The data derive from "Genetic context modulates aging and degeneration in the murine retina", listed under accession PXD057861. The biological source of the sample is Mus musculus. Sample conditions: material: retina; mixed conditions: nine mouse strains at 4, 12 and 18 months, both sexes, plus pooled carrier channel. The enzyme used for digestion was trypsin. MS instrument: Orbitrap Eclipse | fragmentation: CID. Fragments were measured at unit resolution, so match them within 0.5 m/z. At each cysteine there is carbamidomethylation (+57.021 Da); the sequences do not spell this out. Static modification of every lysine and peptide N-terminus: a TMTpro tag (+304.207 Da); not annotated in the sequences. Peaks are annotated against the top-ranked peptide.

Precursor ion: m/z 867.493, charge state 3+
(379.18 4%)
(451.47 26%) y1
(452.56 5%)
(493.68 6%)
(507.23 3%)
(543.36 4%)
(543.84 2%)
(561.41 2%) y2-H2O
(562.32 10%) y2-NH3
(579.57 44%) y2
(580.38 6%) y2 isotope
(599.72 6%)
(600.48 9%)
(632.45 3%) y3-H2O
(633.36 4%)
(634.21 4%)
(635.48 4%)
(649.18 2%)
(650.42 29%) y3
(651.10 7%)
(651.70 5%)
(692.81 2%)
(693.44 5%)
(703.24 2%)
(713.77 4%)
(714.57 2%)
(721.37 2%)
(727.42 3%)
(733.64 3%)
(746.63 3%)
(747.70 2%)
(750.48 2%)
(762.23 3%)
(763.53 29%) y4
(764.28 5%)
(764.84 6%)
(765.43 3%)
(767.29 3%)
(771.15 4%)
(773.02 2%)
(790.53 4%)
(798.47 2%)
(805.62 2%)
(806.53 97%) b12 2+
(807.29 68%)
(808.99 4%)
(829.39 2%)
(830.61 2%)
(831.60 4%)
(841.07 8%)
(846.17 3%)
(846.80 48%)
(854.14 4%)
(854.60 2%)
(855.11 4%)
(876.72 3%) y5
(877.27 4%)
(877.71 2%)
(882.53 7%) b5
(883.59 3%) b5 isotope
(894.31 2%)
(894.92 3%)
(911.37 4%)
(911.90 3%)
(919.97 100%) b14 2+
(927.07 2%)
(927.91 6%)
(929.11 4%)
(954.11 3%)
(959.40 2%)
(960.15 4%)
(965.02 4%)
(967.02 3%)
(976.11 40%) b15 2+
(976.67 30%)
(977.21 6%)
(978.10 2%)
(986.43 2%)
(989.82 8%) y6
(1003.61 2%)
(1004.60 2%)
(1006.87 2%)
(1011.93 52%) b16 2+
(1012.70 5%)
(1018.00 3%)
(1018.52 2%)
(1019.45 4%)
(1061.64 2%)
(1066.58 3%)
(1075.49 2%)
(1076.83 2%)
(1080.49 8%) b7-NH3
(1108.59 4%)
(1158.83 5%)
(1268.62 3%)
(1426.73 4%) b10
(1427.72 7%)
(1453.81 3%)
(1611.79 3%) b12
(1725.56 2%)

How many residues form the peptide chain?
Its length is 18 residues.

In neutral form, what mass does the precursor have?
In daltons, 2599.457, from (m/z − 1.00728) × 3.

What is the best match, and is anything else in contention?
1. FLSMVNTDDVNAIILAQK (confidence 0.99)

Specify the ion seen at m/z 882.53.
The peak at m/z 882.53 comes from b5, that is, the first 5 residues (FLSMV), charge 1+.

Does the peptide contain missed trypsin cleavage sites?
Zero missed sites.

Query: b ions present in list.
b5, b10, b12, b14, b15 and b16.

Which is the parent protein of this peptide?
KxDL motif-containing protein 1 (Kxd1, Q80XH1), residues 15 to 32.